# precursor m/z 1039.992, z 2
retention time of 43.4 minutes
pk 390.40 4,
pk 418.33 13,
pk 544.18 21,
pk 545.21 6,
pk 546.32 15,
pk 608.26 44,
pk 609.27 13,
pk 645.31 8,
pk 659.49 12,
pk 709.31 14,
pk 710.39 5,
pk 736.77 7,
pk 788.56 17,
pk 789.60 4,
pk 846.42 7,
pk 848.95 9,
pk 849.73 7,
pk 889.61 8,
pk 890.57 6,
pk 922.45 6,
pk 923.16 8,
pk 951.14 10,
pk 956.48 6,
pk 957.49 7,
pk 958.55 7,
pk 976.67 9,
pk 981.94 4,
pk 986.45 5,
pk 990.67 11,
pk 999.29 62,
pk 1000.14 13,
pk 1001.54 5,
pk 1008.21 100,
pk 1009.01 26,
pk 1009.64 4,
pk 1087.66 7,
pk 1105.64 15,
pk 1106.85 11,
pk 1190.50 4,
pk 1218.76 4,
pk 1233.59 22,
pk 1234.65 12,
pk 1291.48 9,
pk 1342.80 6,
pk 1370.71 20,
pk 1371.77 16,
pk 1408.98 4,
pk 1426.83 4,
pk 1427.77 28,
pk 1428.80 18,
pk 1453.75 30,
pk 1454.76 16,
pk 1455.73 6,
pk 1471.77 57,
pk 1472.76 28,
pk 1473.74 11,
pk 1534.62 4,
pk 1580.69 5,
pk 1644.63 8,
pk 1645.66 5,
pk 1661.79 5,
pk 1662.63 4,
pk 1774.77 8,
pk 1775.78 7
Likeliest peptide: (+304.21)-IQLETSEQHTPQM(+15.99)GC(+57.02) (confidence 0.99)
Mods: an iTRAQ 8-plex tag on the N-terminus, oxidation on M13 and carbamidomethylation on C15; Monoisotopic mass: 2077.9715 Da; Share of listed intensity explained: 52%; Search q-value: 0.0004; Protein: Rap1 GTPase-activating protein (Rap1gap, A0A8I5ZN32)
Interpreted peaks:
a1 390.40
b1 418.33
b2 546.32
y5 608.26
y5 isotope 609.27
b3 659.49
y6 709.31
y6 isotope 710.39
b4 788.56
b4 isotope 789.60
y7 846.42
b12++ 848.95
b5 889.61
b13++ 922.45
b14++ 951.14
y8-H2O 956.48
y8-NH3 957.49
b6 976.67
b7-H2O 1087.66
b7 1105.64
y10 1190.50
b8 1233.59
b8 isotope 1234.65
y11 1291.48
a9 1342.80
b9 1370.71
b9 isotope 1371.77
b10-H2O 1453.75
b10 1471.77
b10 isotope 1472.76
y14-NH3 1644.63
y14-NH3 isotope 1645.66
y14 1661.79
y14 isotope 1662.63

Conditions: Sample source (organism): Rattus rattus. Sample details: material: INS-1E insulinoma cells; strain: INS-1E. Digestion enzyme: trypsin. Tandem mass spectra were obtained on LTQ Orbitrap Velos by means of CID fragmentation. Fragments were measured at unit resolution, so match them within 0.5 m/z.